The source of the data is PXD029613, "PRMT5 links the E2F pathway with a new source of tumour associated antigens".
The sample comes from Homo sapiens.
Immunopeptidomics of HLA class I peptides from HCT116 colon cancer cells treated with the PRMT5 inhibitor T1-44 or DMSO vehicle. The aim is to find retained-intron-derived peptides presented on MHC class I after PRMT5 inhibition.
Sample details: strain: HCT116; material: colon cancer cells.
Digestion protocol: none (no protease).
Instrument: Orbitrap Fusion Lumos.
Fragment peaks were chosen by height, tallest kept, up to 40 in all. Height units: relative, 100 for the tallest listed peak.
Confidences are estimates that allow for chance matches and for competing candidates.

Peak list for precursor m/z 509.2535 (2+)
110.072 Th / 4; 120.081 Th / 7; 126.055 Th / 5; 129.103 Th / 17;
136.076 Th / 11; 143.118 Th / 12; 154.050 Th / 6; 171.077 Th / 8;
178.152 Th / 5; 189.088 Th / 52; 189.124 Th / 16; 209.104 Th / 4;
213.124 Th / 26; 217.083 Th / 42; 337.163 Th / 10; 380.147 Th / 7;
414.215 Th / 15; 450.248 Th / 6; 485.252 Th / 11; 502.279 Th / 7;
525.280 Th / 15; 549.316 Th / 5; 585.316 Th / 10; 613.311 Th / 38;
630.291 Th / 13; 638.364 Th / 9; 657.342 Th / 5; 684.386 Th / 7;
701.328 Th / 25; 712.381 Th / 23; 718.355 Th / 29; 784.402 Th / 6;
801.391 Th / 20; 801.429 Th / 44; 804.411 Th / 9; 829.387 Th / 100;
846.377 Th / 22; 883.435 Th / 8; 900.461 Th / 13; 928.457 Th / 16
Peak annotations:
y2 +VA 189.12
y5 +HAQ 525.28
y6 +I 638.36
y7 +Y 801.43
b2 +SE 217.08
b3 +Y 380.15
b5 +IH 630.29
b6 +A 701.33
b7 +Q 829.39
b8 +V 928.46
y7-NH3 784.40
a2 189.09
a7 801.39
a8 900.46
HA internal 209.10
HAQ internal 337.16
YIH internal 414.22
IHAQ internal 450.25
YIHA internal 485.25
imm. H 110.07
imm. Y 136.08
Candidates, best first:
1. SEYIHAQVA (0.99)
Explained intensity: 64%
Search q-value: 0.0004
Precursor neutral mass: 1016.492 Da
Order taken from the database: S1-E2